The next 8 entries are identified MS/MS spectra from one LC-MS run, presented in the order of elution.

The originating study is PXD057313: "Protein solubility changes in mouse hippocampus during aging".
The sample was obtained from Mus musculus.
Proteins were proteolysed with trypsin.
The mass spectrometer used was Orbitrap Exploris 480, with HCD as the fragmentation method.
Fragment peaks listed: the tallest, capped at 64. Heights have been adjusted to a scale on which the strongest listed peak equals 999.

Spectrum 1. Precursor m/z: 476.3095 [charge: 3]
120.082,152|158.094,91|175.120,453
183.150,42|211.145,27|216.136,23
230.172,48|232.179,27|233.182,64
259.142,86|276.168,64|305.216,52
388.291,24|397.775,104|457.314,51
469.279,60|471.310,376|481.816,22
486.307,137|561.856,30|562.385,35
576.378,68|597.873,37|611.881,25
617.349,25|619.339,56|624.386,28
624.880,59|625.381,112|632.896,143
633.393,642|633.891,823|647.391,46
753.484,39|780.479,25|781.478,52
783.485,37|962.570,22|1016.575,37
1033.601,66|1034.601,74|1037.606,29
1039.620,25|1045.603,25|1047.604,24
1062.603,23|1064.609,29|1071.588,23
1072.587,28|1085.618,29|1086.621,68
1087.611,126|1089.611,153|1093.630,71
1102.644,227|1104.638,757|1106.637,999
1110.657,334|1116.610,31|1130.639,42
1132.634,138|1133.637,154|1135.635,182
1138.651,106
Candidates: {"[TMTpro]-GK[TMTpro]FPITR": 0.90}
Modifications: a TMTpro tag on the N-terminus and a TMTpro tag on K2
Monoisotopic mass: 1425.8953 Da
Intensity explained: 21%
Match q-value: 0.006
Residues the ladder does not order: G1-K2, P4-I5
Ions assigned:
120.082,152 "F immonium"|158.094,91 "y1-NH3"|175.120,453 "y1"
183.150,42 "?"|211.145,27 "?"|216.136,23 "?"
230.172,48 "?"|232.179,27 "?"|233.182,64 "?"
259.142,86 "y2-NH3"|276.168,64 "y2"|305.216,52 "tag ion"
388.291,24 "?"|397.775,104 "b2 2+"|457.314,51 "?"
469.279,60 "y4-NH3"|471.310,376 "b3 2+"|481.816,22 "?"
486.307,137 "y4"|561.856,30 "?"|562.385,35 "?"
576.378,68 "b5 2+"|597.873,37 "?"|611.881,25 "?"
617.349,25 "?"|619.339,56 "?"|624.386,28 "?"
624.880,59 "?"|625.381,112 "?"|632.896,143 "?"
633.393,642 "?"|633.891,823 "?"|647.391,46 "?"
753.484,39 "?"|780.479,25 "?"|781.478,52 "?"
783.485,37 "?"|962.570,22 "?"|1016.575,37 "?"
1033.601,66 "?"|1034.601,74 "?"|1037.606,29 "?"
1039.620,25 "?"|1045.603,25 "?"|1047.604,24 "?"
1062.603,23 "?"|1064.609,29 "?"|1071.588,23 "?"
1072.587,28 "?"|1085.618,29 "?"|1086.621,68 "?"
1087.611,126 "?"|1089.611,153 "?"|1093.630,71 "?"
1102.644,227 "?"|1104.638,757 "?"|1106.637,999 "?"
1110.657,334 "?"|1116.610,31 "?"|1130.639,42 "?"
1132.634,138 "?"|1133.637,154 "?"|1135.635,182 "?"
1138.651,106 "?"

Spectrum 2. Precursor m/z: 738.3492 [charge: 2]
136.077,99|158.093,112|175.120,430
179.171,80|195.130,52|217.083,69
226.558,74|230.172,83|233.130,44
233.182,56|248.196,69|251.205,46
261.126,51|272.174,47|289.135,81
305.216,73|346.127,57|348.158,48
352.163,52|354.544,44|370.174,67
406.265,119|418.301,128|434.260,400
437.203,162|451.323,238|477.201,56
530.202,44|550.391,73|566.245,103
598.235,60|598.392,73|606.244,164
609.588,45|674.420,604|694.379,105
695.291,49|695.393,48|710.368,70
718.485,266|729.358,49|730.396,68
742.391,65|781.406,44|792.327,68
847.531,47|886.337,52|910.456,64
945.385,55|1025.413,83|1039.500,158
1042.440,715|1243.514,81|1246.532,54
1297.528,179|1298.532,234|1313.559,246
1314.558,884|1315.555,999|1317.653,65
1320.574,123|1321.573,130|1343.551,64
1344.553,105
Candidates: {"[TMTpro]-EPYSEEMMR": 0.99}
Modifications: a TMTpro tag on the N-terminus
Monoisotopic mass: 1474.6757 Da
Intensity explained: 35%
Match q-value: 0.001
Residues the ladder does not order: none
Ions assigned:
136.077,99 "Y immonium"|158.093,112 "y1-NH3"|175.120,430 "y1"
179.171,80 "?"|195.130,52 "?"|217.083,69 "?"
226.558,74 "?"|230.172,83 "?"|233.130,44 "?"
233.182,56 "?"|248.196,69 "?"|251.205,46 "?"
261.126,51 "?"|272.174,47 "?"|289.135,81 "y2-NH3"
305.216,73 "tag ion"|346.127,57 "internal SEE"|348.158,48 "internal PYS"
352.163,52 "?"|354.544,44 "?"|370.174,67 "?"
406.265,119 "a1"|418.301,128 "?"|434.260,400 "b1"
437.203,162 "y3"|451.323,238 "?"|477.201,56 "internal PYSE"
530.202,44 "?"|550.391,73 "?"|566.245,103 "y4"
598.235,60 "?"|598.392,73 "?"|606.244,164 "internal PYSEE"
609.588,45 "?"|674.420,604 "?"|694.379,105 "b3"
695.291,49 "y5"|695.393,48 "?"|710.368,70 "?"
718.485,266 "?"|729.358,49 "?"|730.396,68 "?"
742.391,65 "?"|781.406,44 "b4"|792.327,68 "?"
847.531,47 "?"|886.337,52 "?"|910.456,64 "b5"
945.385,55 "y7"|1025.413,83 "y8-NH3"|1039.500,158 "b6"
1042.440,715 "y8"|1243.514,81 "?"|1246.532,54 "?"
1297.528,179 "?"|1298.532,234 "?"|1313.559,246 "?"
1314.558,884 "?"|1315.555,999 "?"|1317.653,65 "?"
1320.574,123 "?"|1321.573,130 "?"|1343.551,64 "?"
1344.553,105 "?"

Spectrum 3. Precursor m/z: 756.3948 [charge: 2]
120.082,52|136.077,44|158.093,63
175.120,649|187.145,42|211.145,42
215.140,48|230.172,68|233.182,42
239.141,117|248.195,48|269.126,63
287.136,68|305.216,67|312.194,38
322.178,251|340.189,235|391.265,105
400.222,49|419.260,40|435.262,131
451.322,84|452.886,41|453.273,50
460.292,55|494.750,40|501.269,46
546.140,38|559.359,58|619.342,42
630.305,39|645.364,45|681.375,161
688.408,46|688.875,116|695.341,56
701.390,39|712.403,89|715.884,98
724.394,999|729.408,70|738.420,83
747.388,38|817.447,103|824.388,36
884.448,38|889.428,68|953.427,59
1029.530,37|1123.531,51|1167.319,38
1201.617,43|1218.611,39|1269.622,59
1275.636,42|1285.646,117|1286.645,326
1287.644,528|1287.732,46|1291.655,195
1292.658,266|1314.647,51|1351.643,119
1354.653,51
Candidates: {"[TMTpro]-NM[Oxidation]EEEVAITR": 0.99}
Modifications: a TMTpro tag on the N-terminus and oxidation on M2
Monoisotopic mass: 1510.7622 Da
Intensity explained: 38%
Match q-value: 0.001
Residues the ladder does not order: M2-E3, I8-T9
Ions assigned:
120.082,52 "?"|136.077,44 "?"|158.093,63 "y1-NH3"
175.120,649 "y1"|187.145,42 "?"|211.145,42 "?"
215.140,48 "?"|230.172,68 "?"|233.182,42 "?"
239.141,117 "?"|248.195,48 "?"|269.126,63 "?"
287.136,68 "?"|305.216,67 "tag ion"|312.194,38 "?"
322.178,251 "?"|340.189,235 "?"|391.265,105 "a1"
400.222,49 "y7-H2O 2+"|419.260,40 "b1"|435.262,131 "?"
451.322,84 "?"|452.886,41 "?"|453.273,50 "?"
460.292,55 "y4"|494.750,40 "?"|501.269,46 "?"
546.140,38 "?"|559.359,58 "y5"|619.342,42 "?"
630.305,39 "?"|645.364,45 "?"|681.375,161 "?"
688.408,46 "y6"|688.875,116 "?"|695.341,56 "b3"
701.390,39 "?"|712.403,89 "?"|715.884,98 "?"
724.394,999 "parent-CH4SO 2+"|729.408,70 "?"|738.420,83 "?"
747.388,38 "parent-H2O 2+"|817.447,103 "y7"|824.388,36 "b4"
884.448,38 "?"|889.428,68 "b5-CH4SO"|953.427,59 "b5"
1029.530,37 "y9-CH4SO"|1123.531,51 "b7"|1167.319,38 "?"
1201.617,43 "?"|1218.611,39 "b8-H2O"|1269.622,59 "?"
1275.636,42 "?"|1285.646,117 "?"|1286.645,326 "?"
1287.644,528 "?"|1287.732,46 "?"|1291.655,195 "?"
1292.658,266 "?"|1314.647,51 "?"|1351.643,119 "?"
1354.653,51 "?"

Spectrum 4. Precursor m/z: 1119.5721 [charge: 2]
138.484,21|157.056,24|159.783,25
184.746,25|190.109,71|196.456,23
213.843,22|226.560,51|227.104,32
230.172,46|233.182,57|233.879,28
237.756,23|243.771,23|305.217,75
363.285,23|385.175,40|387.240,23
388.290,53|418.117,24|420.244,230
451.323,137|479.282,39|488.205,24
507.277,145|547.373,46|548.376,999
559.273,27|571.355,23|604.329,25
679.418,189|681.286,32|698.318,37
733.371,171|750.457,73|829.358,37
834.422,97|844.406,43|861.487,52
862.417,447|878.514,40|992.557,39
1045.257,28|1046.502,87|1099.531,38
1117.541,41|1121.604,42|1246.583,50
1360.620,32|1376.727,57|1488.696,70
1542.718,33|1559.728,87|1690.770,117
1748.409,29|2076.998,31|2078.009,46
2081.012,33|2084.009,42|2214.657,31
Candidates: {"[TMTpro]-DSPEEPSAENQAMPK[TMTpro]": 0.99}
Modifications: a TMTpro tag on the N-terminus and a TMTpro tag on K15
Monoisotopic mass: 2237.1131 Da
Intensity explained: 77%
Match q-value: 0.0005
Residues the ladder does not order: P6-S7
Ions assigned:
138.484,21 "?"|157.056,24 "?"|159.783,25 "?"
184.746,25 "?"|190.109,71 "?"|196.456,23 "?"
213.843,22 "?"|226.560,51 "?"|227.104,32 "internal PE"
230.172,46 "?"|233.182,57 "?"|233.879,28 "?"
237.756,23 "?"|243.771,23 "?"|305.217,75 "tag ion"
363.285,23 "?"|385.175,40 "internal EPSA"|387.240,23 "?"
388.290,53 "?"|418.117,24 "?"|420.244,230 "b1"
451.323,137 "y1"|479.282,39 "a2"|488.205,24 "?"
507.277,145 "b2"|547.373,46 "?"|548.376,999 "y2"
559.273,27 "?"|571.355,23 "?"|604.329,25 "b3"
679.418,189 "y3"|681.286,32 "?"|698.318,37 "?"
733.371,171 "b4"|750.457,73 "y4"|829.358,37 "?"
834.422,97 "a5"|844.406,43 "b5-H2O"|861.487,52 "y5-NH3"
862.417,447 "b5"|878.514,40 "y5"|992.557,39 "y6"
1045.257,28 "?"|1046.502,87 "b7"|1099.531,38 "b8-H2O"
1117.541,41 "b8"|1121.604,42 "y7"|1246.583,50 "b9"
1360.620,32 "b10"|1376.727,57 "y10"|1488.696,70 "b11"
1542.718,33 "?"|1559.728,87 "b12"|1690.770,117 "b13"
1748.409,29 "?"|2076.998,31 "?"|2078.009,46 "?"
2081.012,33 "?"|2084.009,42 "?"|2214.657,31 "?"

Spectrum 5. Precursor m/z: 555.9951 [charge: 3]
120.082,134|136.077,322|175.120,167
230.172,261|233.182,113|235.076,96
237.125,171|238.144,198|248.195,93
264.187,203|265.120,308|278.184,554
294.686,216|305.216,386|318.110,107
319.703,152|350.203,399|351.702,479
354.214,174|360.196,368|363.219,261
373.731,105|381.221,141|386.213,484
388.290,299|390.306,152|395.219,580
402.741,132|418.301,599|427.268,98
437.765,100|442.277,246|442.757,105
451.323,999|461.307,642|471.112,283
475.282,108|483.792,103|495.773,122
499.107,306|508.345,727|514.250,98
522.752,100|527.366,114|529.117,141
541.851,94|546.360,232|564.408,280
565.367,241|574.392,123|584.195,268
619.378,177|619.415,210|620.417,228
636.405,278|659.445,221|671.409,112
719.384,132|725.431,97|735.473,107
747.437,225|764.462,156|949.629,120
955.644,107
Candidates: {"[TMTpro]-LHM[Oxidation]SLQQGK[TMTpro]": 0.99}
Modifications: a TMTpro tag on the N-terminus, oxidation on M3 and a TMTpro tag on K9
Monoisotopic mass: 1664.9529 Da
Intensity explained: 40%
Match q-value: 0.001
Residues the ladder does not order: none
Ions assigned:
120.082,134 "?"|136.077,322 "?"|175.120,167 "?"
230.172,261 "?"|233.182,113 "?"|235.076,96 "?"
237.125,171 "?"|238.144,198 "?"|248.195,93 "?"
264.187,203 "?"|265.120,308 "?"|278.184,554 "b2 2+"
294.686,216 "?"|305.216,386 "tag ion"|318.110,107 "?"
319.703,152 "?"|350.203,399 "?"|351.702,479 "b3 2+"
354.214,174 "?"|360.196,368 "?"|363.219,261 "?"
373.731,105 "?"|381.221,141 "?"|386.213,484 "b4-H2O 2+"
388.290,299 "?"|390.306,152 "a1"|395.219,580 "b4 2+"
402.741,132 "?"|418.301,599 "b1"|427.268,98 "?"
437.765,100 "?"|442.277,246 "?"|442.757,105 "b5-H2O 2+"
451.323,999 "y1"|461.307,642 "?"|471.112,283 "?"
475.282,108 "?"|483.792,103 "?"|495.773,122 "?"
499.107,306 "?"|508.345,727 "y2"|514.250,98 "?"
522.752,100 "?"|527.366,114 "a2"|529.117,141 "?"
541.851,94 "?"|546.360,232 "?"|564.408,280 "?"
565.367,241 "?"|574.392,123 "?"|584.195,268 "?"
619.378,177 "y3-NH3"|619.415,210 "?"|620.417,228 "?"
636.405,278 "y3"|659.445,221 "?"|671.409,112 "?"
719.384,132 "?"|725.431,97 "b4-CH4SO"|735.473,107 "?"
747.437,225 "y4-NH3"|764.462,156 "y4"|949.629,120 "?"
955.644,107 "?"

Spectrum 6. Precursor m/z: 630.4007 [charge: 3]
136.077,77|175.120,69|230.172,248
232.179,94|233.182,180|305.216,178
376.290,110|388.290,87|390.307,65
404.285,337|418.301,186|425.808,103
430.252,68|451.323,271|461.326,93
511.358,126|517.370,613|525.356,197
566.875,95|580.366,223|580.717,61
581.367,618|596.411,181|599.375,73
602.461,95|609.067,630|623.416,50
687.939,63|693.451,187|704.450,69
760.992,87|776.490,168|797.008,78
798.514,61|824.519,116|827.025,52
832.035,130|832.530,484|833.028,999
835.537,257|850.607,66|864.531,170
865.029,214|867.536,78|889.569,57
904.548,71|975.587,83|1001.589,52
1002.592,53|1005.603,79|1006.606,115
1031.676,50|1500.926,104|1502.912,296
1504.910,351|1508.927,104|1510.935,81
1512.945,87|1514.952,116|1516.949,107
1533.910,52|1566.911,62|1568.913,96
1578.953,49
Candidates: {"[TMTpro]-LK[TMTpro]AQM[Oxidation]IEK[TMTpro]": 0.90}
Modifications: a TMTpro tag on the N-terminus, a TMTpro tag on K2, oxidation on M5 and a TMTpro tag on K8
Monoisotopic mass: 1888.1637 Da
Intensity explained: 24%
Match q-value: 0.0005
Residues the ladder does not order: none
Ions assigned:
136.077,77 "?"|175.120,69 "?"|230.172,248 "?"
232.179,94 "?"|233.182,180 "?"|305.216,178 "tag ion"
376.290,110 "?"|388.290,87 "?"|390.307,65 "a1"
404.285,337 "?"|418.301,186 "b1"|425.808,103 "b2 2+"
430.252,68 "?"|451.323,271 "y1"|461.326,93 "b3 2+"
511.358,126 "?"|517.370,613 "?"|525.356,197 "b4 2+"
566.875,95 "?"|580.366,223 "y2"|580.717,61 "?"
581.367,618 "?"|596.411,181 "?"|599.375,73 "?"
602.461,95 "?"|609.067,630 "parent-CH4SO 3+"|623.416,50 "?"
687.939,63 "?"|693.451,187 "y3"|704.450,69 "?"
760.992,87 "?"|776.490,168 "y4-CH4SO"|797.008,78 "?"
798.514,61 "?"|824.519,116 "?"|827.025,52 "?"
832.035,130 "?"|832.530,484 "?"|833.028,999 "?"
835.537,257 "?"|850.607,66 "b2"|864.531,170 "?"
865.029,214 "?"|867.536,78 "?"|889.569,57 "?"
904.548,71 "y5-CH4SO"|975.587,83 "y6-CH4SO"|1001.589,52 "?"
1002.592,53 "?"|1005.603,79 "?"|1006.606,115 "?"
1031.676,50 "?"|1500.926,104 "?"|1502.912,296 "?"
1504.910,351 "?"|1508.927,104 "?"|1510.935,81 "?"
1512.945,87 "?"|1514.952,116 "?"|1516.949,107 "?"
1533.910,52 "?"|1566.911,62 "?"|1568.913,96 "?"
1578.953,49 "?"

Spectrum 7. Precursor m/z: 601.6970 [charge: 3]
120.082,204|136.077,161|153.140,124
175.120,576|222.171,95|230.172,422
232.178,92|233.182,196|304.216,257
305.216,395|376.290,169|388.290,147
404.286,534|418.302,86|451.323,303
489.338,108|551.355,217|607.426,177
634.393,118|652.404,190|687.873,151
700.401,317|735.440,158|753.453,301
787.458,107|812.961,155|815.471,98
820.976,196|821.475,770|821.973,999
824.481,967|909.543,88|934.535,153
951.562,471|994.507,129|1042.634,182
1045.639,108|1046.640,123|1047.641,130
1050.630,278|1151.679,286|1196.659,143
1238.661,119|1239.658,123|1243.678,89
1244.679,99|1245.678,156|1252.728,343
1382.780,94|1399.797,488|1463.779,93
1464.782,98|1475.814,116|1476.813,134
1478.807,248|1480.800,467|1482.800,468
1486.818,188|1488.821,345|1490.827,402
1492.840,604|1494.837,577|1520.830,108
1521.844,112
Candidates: {"[TMTpro]-VFTTVGSAEK[TMTpro]R": 0.99}
Modifications: a TMTpro tag on the N-terminus and a TMTpro tag on K10
Monoisotopic mass: 1802.0547 Da
Intensity explained: 36%
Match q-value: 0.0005
Residues the ladder does not order: S7-E9
Ions assigned:
120.082,204 "F immonium"|136.077,161 "?"|153.140,124 "?"
175.120,576 "y1"|222.171,95 "?"|230.172,422 "?"
232.178,92 "?"|233.182,196 "?"|304.216,257 "y2 2+"
305.216,395 "tag ion"|376.290,169 "a1"|388.290,147 "?"
404.286,534 "b1"|418.302,86 "?"|451.323,303 "?"
489.338,108 "?"|551.355,217 "b2"|607.426,177 "y2"
634.393,118 "b3-H2O"|652.404,190 "b3"|687.873,151 "?"
700.401,317 "y10 2+"|735.440,158 "b4-H2O"|753.453,301 "b4"
787.458,107 "?"|812.961,155 "?"|815.471,98 "?"
820.976,196 "?"|821.475,770 "?"|821.973,999 "?"
824.481,967 "?"|909.543,88 "b6"|934.535,153 "y6-NH3"
951.562,471 "y6"|994.507,129 "?"|1042.634,182 "?"
1045.639,108 "?"|1046.640,123 "?"|1047.641,130 "?"
1050.630,278 "y7"|1151.679,286 "y8"|1196.659,143 "b9"
1238.661,119 "?"|1239.658,123 "?"|1243.678,89 "?"
1244.679,99 "?"|1245.678,156 "?"|1252.728,343 "y9"
1382.780,94 "y10-NH3"|1399.797,488 "y10"|1463.779,93 "?"
1464.782,98 "?"|1475.814,116 "?"|1476.813,134 "?"
1478.807,248 "?"|1480.800,467 "?"|1482.800,468 "?"
1486.818,188 "?"|1488.821,345 "?"|1490.827,402 "?"
1492.840,604 "?"|1494.837,577 "?"|1520.830,108 "?"
1521.844,112 "?"

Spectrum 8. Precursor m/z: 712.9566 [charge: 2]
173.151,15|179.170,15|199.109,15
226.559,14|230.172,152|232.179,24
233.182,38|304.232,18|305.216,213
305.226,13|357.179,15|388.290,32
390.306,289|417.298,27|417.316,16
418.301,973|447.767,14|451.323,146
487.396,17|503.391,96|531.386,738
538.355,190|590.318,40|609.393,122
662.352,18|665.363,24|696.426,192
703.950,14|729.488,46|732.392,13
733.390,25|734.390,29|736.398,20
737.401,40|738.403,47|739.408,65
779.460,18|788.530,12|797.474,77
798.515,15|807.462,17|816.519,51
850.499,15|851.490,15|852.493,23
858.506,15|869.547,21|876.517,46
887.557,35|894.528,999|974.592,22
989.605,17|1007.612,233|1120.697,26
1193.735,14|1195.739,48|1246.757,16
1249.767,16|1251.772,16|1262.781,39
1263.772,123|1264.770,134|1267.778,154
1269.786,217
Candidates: {"[TMTpro]-IIPTSASK[TMTpro]": 0.99}
Modifications: a TMTpro tag on the N-terminus and a TMTpro tag on K8
Monoisotopic mass: 1423.8896 Da
Intensity explained: 74%
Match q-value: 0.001
Residues the ladder does not order: none
Ions assigned:
173.151,15 "?"|179.170,15 "?"|199.109,15 "internal PT"
226.559,14 "?"|230.172,152 "?"|232.179,24 "?"
233.182,38 "?"|304.232,18 "?"|305.216,213 "tag ion"
305.226,13 "?"|357.179,15 "internal PTSA"|388.290,32 "?"
390.306,289 "a1"|417.298,27 "?"|417.316,16 "?"
418.301,973 "b1"|447.767,14 "y6 2+"|451.323,146 "y1"
487.396,17 "?"|503.391,96 "a2"|531.386,738 "b2"
538.355,190 "y2"|590.318,40 "?"|609.393,122 "y3"
662.352,18 "?"|665.363,24 "?"|696.426,192 "y4"
703.950,14 "parent-H2O 2+"|729.488,46 "b4"|732.392,13 "?"
733.390,25 "?"|734.390,29 "?"|736.398,20 "?"
737.401,40 "?"|738.403,47 "?"|739.408,65 "?"
779.460,18 "y5-H2O"|788.530,12 "a5"|797.474,77 "y5"
798.515,15 "b5-H2O"|807.462,17 "?"|816.519,51 "b5"
850.499,15 "?"|851.490,15 "?"|852.493,23 "?"
858.506,15 "?"|869.547,21 "b6-H2O"|876.517,46 "y6-H2O"
887.557,35 "b6"|894.528,999 "y6"|974.592,22 "b7"
989.605,17 "y7-H2O"|1007.612,233 "y7"|1120.697,26 "?"
1193.735,14 "?"|1195.739,48 "?"|1246.757,16 "?"
1249.767,16 "?"|1251.772,16 "?"|1262.781,39 "?"
1263.772,123 "?"|1264.770,134 "?"|1267.778,154 "?"
1269.786,217 "?"